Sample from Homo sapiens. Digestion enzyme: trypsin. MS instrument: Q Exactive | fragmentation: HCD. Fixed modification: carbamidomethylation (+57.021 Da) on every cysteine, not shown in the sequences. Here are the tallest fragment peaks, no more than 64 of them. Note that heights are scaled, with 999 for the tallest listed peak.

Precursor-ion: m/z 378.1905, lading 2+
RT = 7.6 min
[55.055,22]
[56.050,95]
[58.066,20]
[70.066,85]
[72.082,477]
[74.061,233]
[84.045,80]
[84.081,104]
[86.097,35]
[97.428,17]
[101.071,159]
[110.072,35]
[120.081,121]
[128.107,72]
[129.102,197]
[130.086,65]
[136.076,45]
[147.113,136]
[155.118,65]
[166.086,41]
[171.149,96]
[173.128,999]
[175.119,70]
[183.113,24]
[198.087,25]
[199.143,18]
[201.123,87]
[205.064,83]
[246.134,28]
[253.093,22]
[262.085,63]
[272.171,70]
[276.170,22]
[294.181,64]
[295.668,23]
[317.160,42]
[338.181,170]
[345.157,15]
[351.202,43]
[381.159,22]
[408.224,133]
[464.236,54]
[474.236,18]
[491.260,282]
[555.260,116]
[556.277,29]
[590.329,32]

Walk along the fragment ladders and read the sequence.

Precursor at m/z 378.1905 and 2+, hence neutral mass 754.366 Da.

y series, reading in from the C-terminus, initial value water plus a proton (19.018):
y1 147.113: +128.095 = K
y2 294.181: +147.068 = F
y3 351.202: +57.021 = G
y4 408.224: +57.022 = G
y5 555.260: +147.036 = M(+15.99)
Last y -> MH+ (whole peptide): 200.11 = a mass that would fit L/I + S, or T + V

So far the sequence reads [200.11 Da]M[+15.9949]GGFK, with masses in place of the unread parts.

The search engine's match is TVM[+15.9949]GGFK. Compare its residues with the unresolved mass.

200.11: TV, 200.116 by calculation
Calculated mass 754.368 Da; observed 754.366 Da.

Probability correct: 99%
Peak identities:
72.082 → Imm-V
74.061 → a1
84.081 → Imm-K-17
120.081 → Imm-F
129.102 → y1-18
130.086 → y1-17
147.113 → y1
173.128 → a2
183.113 → b2-18
201.123 → b2
205.064 → int M[+15.9949]G
262.085 → int M[+15.9949]GG
276.170 → y2-18
294.181 → y2
351.202 → y3
408.224 → y4
491.260 → y5-64
555.260 → y5
590.329 → y6-64